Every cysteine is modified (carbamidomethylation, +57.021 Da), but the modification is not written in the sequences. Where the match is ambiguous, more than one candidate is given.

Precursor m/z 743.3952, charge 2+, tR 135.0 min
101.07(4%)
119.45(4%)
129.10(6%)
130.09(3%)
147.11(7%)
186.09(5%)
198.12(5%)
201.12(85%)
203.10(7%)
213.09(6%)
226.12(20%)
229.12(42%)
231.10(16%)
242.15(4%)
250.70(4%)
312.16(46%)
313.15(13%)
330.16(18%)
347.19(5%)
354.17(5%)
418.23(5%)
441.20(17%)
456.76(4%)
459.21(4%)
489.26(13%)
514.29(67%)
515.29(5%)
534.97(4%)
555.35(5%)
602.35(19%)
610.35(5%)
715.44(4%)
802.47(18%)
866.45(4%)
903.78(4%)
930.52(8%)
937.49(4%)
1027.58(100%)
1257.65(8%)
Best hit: DITEPQSILAAAEK [0.99]
Formula: C64H108N16O24
Error: +2.4 ppm
Matched intensity: 89%
Protein's organism: Homo sapiens
Measured neutral mass: 1484.776 Da
What each peak is: 1027.58 [y(10)] | 201.12 [a(2)] | 514.29 [y(10)(2+)] | 312.16 [b(3)-H2O] | 229.12 [b(2)] | 226.12 [int. PQ] | 602.35 [y(6)] | 330.16 [b(3)] | 802.47 [y(8)] | 441.20 [b(4)-H2O] | 231.10 [int. TE] | 489.26 [y(5)] | 1257.65 [y(12)] | 930.52 [y(9)] | 147.11 [y(1)] | 203.10 [int. TE-CO] | 213.09 [int. TE-H2O] | 129.10 [y(1)-H2O] | 418.23 [y(4)] | 198.12 [int. PQ-CO] | 347.19 [y(3)] | 715.44 [y(7)] | 459.21 [b(4)] | 101.07 [Q immonium] | 456.76 [y(9)-H2O(2+)] | 130.09 [y(1)-NH3]

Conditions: Species of origin: Homo sapiens. Recorded for this sample: method: Q Exactive, LC-MS/MS. Tandem mass spectra were obtained by HCD.